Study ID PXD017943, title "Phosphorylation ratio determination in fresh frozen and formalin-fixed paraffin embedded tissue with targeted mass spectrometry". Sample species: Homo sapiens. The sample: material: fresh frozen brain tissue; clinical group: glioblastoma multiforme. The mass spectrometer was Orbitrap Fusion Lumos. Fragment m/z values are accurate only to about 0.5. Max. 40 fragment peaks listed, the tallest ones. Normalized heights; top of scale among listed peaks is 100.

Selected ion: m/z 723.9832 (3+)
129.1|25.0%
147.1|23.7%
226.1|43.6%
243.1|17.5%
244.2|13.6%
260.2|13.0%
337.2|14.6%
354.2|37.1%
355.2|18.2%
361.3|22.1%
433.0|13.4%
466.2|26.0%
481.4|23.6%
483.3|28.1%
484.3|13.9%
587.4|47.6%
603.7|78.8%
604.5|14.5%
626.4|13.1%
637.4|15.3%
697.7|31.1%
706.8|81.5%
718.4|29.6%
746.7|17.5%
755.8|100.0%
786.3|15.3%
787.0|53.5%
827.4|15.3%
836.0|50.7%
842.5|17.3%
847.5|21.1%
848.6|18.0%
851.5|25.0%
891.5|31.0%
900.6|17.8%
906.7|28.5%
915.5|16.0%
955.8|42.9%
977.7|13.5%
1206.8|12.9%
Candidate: ENQEC[Carbamidomethyl]PRS[Phospho]LEEDLETLK
Chance of being right: 0.99
Modified residues: carbamidomethylation on C5 and phosphorylation on S8 | Molecular formula: C85H141N24O38PS | Monoisotopic mass: 2168.9297 Da | Error: -0.9 ppm | Species: Homo sapiens | Neutral mass: 2168.928 Da | Residues the ladder does not order: E1-C5, R7-E10, D12-E14
Interpreted peaks:
129.1	y1-H2O
147.1	y1
226.1	b2-H2O
260.2	y2
354.2	b3-H2O
361.3	y3
483.3	b4-H2O
706.8	y11++
718.4	y6
755.8	y12++
847.5	y7
955.8	b15++